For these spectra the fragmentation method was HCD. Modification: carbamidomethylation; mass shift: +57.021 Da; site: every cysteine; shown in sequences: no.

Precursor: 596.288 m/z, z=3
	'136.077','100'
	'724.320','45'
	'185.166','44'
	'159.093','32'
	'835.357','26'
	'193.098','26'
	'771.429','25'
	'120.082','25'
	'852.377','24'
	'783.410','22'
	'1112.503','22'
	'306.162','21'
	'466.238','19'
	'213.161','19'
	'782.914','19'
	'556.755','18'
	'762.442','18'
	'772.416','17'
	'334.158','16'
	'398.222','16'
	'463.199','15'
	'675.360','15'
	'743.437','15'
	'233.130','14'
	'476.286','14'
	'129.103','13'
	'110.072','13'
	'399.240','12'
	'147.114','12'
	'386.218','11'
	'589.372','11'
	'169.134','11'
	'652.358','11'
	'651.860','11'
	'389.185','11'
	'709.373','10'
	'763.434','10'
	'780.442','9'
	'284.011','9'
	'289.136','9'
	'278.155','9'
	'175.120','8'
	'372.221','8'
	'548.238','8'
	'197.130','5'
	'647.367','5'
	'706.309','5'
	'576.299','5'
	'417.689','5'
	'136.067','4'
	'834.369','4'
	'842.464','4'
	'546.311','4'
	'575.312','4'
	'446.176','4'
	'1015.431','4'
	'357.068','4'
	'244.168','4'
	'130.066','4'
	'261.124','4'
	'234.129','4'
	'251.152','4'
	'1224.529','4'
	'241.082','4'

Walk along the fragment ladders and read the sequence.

Precursor: m/z 596.288; charge: 3+; neutral mass: 1785.842 Da.

y series, reading in from the C-terminus, initial value water plus a proton (19.018):
y1 147.114: +128.096 = K
y2 278.155: +131.041 = M
y4 466.238: +188.083 = a gap, perhaps S + T
y6 724.320: +258.082 = perhaps E + E
y7 852.377: +128.057 = Q
y8 1015.431: +163.054 = Y
y9 1112.503: +97.072 = P
Delta mass, final y ion to intact peptide (MH+): 674.35 = an unread stretch

b series, read from the N-terminus, beginning at a proton (1.007):
b2 213.161: +212.154 = a gap, perhaps L/I + V
b3 399.240: +186.079 = W
b4 546.311: +147.071 = F
b5 675.360: +129.049 = E
b6 772.416: +97.056 = P

Putting the steps together: <gap 212.154>WFEPYQ<gap 258.082><gap 188.083>MK. This is not a full sequence.

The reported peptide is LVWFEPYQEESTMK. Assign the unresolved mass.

LV accounts for the 212.154 gap (calc. 212.152).
EE accounts for the 258.082 gap (calc. 258.085).
ST accounts for the 188.083 gap (calc. 188.080).
The whole peptide comes to 1785.828 Da, against 1785.842 measured.

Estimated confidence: confident
Ion assignments:
147.114 y1 +K
278.155 y2 +M
466.238 y4 +ST
724.320 y6 +EE
852.377 y7 +Q
1015.431 y8 +Y
1112.503 y9 +P
556.755 y9^2
213.161 b2 +LV
399.240 b3 +W
546.311 b4 +F
675.360 b5 +E
772.416 b6 +P
129.103 y1-H2O
261.124 y2-NH3
289.136 y5-H2O^2
706.309 y6-H2O
834.369 y7-H2O
835.357 y7-NH3
417.689 y7-H2O^2
548.238 y9-NH3^2
1224.529 y10-NH3
185.166 a2
306.162 internal WF-CO
334.158 internal WF
389.185 internal PYQ
463.199 internal WFE
120.082 immonium F
136.077 immonium Y
159.093 immonium W